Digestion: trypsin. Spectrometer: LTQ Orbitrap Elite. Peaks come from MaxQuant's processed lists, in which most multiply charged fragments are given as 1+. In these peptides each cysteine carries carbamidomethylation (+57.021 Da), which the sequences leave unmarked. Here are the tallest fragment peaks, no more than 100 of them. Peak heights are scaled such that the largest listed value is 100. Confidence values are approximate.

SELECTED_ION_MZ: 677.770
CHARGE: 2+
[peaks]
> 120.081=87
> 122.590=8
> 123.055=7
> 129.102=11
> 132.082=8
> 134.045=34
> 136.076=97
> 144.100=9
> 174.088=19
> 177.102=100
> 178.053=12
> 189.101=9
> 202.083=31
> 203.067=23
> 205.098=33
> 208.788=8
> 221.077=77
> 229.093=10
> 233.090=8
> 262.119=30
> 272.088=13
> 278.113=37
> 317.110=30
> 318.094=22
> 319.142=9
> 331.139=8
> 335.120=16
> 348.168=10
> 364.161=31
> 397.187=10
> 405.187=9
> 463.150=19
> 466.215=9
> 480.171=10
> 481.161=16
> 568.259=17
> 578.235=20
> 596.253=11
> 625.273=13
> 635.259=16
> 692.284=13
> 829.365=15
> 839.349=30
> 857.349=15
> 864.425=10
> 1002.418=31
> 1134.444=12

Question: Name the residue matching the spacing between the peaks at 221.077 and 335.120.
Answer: The separation is 114.043, consistent with asparagine (N) at residue mass 114.043.

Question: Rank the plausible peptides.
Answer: GFGGGGYGGFYNSD (prob. 0.99)

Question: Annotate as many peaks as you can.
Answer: imm F = 120.081, y1 = 134.045, imm Y = 136.076, internal-NS-CO = 174.088, a2 = 177.102, internal-NS = 202.083, y2-H2O = 203.067, b2 = 205.098, y2 = 221.077, internal-GGGG = 229.093, b3 = 262.119, internal-YN = 278.113, y3-H2O = 317.110, y3-NH3 = 318.094, b4 = 319.142, y3 = 335.120, y4-H2O = 480.171, y4-NH3 = 481.161, b7-H2O = 578.235, b7 = 596.253, b8-H2O = 635.259, b9-H2O = 692.284, a10 = 829.365, b10-H2O = 839.349, b10 = 857.349, b11-H2O = 1002.418

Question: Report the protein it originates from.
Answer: ATP-dependent RNA helicase DDX3X (DDX3X, O00571), residues 633 to 646 (other genes whose proteins hold it: 1).

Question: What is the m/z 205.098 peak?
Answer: The m/z 205.098 peak is b2, meaning the first 2 residues (GF), charge 1+.

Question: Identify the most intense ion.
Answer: At m/z 177.102: a2, corresponding to the first 2 residues (GF), charge 1+, minus CO.

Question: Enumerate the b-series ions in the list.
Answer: b2, b3, b4, b7 and b10.